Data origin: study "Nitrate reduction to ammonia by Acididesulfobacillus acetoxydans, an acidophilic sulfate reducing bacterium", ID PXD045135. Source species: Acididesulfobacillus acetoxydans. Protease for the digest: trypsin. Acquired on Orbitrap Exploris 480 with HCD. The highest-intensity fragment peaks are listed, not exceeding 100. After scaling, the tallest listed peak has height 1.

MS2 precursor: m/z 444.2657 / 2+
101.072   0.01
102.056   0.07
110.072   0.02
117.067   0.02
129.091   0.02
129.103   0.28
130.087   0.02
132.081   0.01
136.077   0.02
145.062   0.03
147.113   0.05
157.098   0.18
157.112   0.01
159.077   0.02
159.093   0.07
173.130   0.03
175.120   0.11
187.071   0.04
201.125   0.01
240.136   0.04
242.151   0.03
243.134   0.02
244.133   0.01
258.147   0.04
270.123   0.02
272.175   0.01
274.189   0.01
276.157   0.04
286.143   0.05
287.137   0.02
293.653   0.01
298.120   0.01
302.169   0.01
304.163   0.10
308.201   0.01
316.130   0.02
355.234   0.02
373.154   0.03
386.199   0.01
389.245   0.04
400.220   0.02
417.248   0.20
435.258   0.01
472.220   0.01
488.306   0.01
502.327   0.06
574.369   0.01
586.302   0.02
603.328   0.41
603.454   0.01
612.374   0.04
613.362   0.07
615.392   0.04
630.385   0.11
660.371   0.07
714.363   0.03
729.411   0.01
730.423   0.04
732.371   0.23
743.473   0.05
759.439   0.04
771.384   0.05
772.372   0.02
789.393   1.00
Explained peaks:
  147.113 y1 +K
  276.157 y2 +E
  389.245 y3 +L
  502.327 y4 +L
  630.385 y5 +Q
  743.473 y6 +I
  145.062 b2 +GS
  258.147 b3 +I
  612.374 b6 +QLL
  129.103 y1-H2O
  130.087 y1-NH3
  613.362 y5-NH3
  240.136 b3-H2O
  117.067 a2
  435.258 precursor-H2O^2+
  101.072 Q immonium
  102.056 E immonium
Suggested sequence: GSIQLLEK - 99%
PTMs: none
Calculated mass: 886.5124 Da
Mass error: +5.0 ppm
Source protein: Gamma-glutamyl phosphate reductase (proA, A0A8S0WG84)
Species: Acididesulfobacillus acetoxydans
Precursor neutral mass: 886.517 Da
Residues the ladder does not order: G1-S2
Looks chimeric with: VGEWIER, charge 2, m/z 444.73; its peaks: b2 157.098, y1 175.120, b3 286.143, y2 304.163, y3 417.248, b4 472.220, y4 603.328, y5 732.371, y6 789.393